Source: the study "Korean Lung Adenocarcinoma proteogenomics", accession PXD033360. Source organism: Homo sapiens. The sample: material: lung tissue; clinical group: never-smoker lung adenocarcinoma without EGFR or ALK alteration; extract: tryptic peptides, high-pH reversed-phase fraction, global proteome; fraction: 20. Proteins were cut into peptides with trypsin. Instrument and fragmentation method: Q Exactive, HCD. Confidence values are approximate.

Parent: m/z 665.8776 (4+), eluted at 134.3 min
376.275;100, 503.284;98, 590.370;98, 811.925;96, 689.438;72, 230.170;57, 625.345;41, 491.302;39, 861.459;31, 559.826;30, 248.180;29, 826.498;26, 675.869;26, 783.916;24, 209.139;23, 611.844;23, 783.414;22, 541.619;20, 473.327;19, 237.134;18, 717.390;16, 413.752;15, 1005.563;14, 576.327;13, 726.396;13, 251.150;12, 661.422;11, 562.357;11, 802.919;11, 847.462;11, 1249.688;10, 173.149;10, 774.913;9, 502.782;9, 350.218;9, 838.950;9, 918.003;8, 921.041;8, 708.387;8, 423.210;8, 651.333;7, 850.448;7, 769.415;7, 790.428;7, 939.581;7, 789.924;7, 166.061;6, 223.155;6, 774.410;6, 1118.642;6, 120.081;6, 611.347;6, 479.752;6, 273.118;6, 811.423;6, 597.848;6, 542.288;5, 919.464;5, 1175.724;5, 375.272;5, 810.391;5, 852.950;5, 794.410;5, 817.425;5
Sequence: [+229.1629]-SK[+229.1629]ESDIMTTNGVIHVVDK[+229.1629] 99%
Chemical formula: C107[13C]12H201N26[15N]3O36S
Calculated mass: 2659.4823 Da
Mass error: -0.4 ppm
Backbone bonds with an ion: 13 of 17
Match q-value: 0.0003
Species: Homo sapiens
Order taken from the database: S1-D5
Matched peaks: y1 = 376.275; b5++ = 503.284; y3 = 590.370; b11++ = 811.925; y4 = 689.438; tag ion = 230.170; b7++ = 625.345; y2 = 491.302; b12++ = 861.459; b6++ = 559.826; y5 = 826.498; b8++ = 675.869; b10++ M+1 = 783.916; int(HV-CO) = 209.139; b10++ = 783.414; int(HV) = 237.134; b9-H2O++ = 717.390; y5++ = 413.752; b5 = 1005.563; b9++ = 726.396; int(IH) = 251.150; b11-H2O++ = 802.919; b7 = 1249.688; b10-H2O++ M+1 = 774.913; int(VIH) = 350.218; b13++ = 918.003; y6 = 939.581; int(IH-CO) = 223.155; b10-H2O++ = 774.410; b6 = 1118.642; int(TNG) = 273.118; b12-NH3++ = 852.950